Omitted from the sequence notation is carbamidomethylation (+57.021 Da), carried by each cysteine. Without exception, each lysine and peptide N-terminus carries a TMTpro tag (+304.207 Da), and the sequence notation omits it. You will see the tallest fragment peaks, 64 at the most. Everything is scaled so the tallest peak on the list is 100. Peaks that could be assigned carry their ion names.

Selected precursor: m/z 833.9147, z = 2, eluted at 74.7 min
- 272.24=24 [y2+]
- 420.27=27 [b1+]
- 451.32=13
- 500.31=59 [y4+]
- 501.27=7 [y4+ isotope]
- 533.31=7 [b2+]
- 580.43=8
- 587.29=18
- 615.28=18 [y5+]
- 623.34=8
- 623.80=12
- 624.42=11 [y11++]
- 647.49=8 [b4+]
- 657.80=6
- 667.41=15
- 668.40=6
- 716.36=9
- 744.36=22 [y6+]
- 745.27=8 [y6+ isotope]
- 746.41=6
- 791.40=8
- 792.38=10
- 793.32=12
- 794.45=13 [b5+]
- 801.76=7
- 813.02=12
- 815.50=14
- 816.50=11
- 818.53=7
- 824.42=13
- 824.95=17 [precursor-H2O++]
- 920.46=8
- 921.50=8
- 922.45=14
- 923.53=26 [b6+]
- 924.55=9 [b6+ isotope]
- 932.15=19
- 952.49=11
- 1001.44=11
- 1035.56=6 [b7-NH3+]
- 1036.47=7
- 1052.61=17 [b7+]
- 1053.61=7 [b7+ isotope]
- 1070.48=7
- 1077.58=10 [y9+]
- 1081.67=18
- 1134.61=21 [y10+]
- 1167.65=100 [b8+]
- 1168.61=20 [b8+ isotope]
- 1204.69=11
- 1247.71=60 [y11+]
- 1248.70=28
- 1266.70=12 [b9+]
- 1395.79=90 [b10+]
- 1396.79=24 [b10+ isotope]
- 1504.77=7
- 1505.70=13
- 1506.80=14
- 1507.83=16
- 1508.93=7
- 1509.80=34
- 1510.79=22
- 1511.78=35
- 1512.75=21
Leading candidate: DLGGFEEDVEPR
Confidence: 0.99
Precursor error: -1.3 ppm; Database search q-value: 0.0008; Order not fixed by the main ion series: P11-R12

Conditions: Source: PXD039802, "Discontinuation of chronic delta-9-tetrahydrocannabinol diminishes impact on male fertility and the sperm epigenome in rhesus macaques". Species: Macaca mulatta. Recorded for this sample: run type: fraction series; material: seminal fluid; mixed conditions: pre-THC, moderate THC, heavy THC and post-discontinuation samples plus pooled reference. Proteins were digested with trypsin. Analysis was carried out on Orbitrap Fusion. MS2 resolution: low (0.5 m/z tolerance).